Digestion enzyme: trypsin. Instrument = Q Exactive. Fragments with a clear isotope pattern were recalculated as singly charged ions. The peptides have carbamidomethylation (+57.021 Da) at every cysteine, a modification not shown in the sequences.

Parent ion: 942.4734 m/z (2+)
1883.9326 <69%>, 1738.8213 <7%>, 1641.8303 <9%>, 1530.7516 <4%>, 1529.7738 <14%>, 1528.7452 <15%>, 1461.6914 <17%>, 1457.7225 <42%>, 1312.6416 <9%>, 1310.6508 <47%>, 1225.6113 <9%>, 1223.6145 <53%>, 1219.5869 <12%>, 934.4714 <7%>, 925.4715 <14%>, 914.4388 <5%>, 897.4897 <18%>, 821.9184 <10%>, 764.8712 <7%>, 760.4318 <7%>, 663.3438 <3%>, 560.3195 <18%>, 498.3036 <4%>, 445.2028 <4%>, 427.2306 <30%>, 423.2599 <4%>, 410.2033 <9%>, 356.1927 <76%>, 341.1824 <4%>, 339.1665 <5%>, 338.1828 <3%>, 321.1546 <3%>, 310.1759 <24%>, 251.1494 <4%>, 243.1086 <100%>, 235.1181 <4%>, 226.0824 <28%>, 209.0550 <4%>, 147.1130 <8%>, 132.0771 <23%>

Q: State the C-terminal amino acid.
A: Lysine [K].

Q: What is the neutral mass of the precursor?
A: 1882.932 Da [(m/z − 1.00728) × 2].

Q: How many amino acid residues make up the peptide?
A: Length: 16 residues.

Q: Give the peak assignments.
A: y1 at 147.1130, b2-NH3 at 226.0824, b2 at 243.1086, int(HI) at 251.1494, y2 at 310.1759, b3-H2O at 338.1828, b3-NH3 at 339.1665, b3 at 356.1927, b4-NH3 at 410.2033, y3 at 423.2599, b4 at 427.2306, y4 at 560.3195, y6 at 760.4318, y13^2+ at 764.8712, y7 at 897.4897, y10 at 1223.6145, y11 at 1310.6508, y12 at 1457.7225, b13 at 1461.6914, y13 at 1528.7452, y14 at 1641.8303, precursor at 1883.9326

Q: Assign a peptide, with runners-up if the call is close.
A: NQLAFSPNDHTVHIYK (0.99)

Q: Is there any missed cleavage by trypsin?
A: The peptide contains none.